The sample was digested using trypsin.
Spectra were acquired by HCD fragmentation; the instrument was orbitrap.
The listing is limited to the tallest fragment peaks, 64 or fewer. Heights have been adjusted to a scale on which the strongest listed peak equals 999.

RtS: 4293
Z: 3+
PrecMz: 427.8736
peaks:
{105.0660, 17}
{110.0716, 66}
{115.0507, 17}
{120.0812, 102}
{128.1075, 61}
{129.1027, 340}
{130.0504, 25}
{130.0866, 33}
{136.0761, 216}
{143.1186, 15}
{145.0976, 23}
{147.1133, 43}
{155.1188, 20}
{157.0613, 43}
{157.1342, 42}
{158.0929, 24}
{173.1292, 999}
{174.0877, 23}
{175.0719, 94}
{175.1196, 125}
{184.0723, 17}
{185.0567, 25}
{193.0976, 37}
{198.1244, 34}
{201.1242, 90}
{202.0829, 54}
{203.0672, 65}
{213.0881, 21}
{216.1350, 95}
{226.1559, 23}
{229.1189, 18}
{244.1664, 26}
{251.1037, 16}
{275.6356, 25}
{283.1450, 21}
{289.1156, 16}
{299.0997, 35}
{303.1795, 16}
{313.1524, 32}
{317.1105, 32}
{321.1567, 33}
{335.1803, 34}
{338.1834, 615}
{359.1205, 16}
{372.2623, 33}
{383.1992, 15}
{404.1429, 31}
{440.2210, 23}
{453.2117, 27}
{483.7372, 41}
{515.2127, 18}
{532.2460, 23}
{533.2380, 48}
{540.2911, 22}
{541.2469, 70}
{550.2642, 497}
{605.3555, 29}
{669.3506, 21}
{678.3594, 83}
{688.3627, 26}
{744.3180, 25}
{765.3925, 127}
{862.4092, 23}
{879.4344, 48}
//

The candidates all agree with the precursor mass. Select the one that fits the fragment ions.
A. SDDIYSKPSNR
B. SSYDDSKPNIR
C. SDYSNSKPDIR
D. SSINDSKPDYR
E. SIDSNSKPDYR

The answer is E. The number of matched b and y ions is 3 for A, 2 for B, 2 for C, 9 for D and 13 for E.

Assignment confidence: 99%
Ion assignments: 175.12 is y1; 338.18 is y2; 453.21 is y3; 550.26 is y4; 275.64 is y4++; 678.36 is y5; 765.39 is y6; 383.20 is y6++; 879.43 is y7; 440.22 is y7++; 483.74 is y8++; 541.25 is y9++; 201.12 is b2; 158.09 is y1-NH3; 321.16 is y2-NH3; 533.24 is y4-NH3; 862.41 is y7-NH3; 173.13 is a2; 174.09 is int(SN-CO); 175.07 is int(DS-CO); 184.07 is int(SN-H2O); 185.06 is int(DS-H2O); 198.12 is int(SK-H2O); 202.08 is int(SN); 203.07 is int(DS); 213.09 is int(PD); 216.14 is int(SK); 226.16 is int(KP); 229.12 is int(ID); 289.12 is int(SNS); 299.10 is int(DSN-H2O); 317.11 is int(DSN); 404.14 is int(DSNS); 136.08 is Y immonium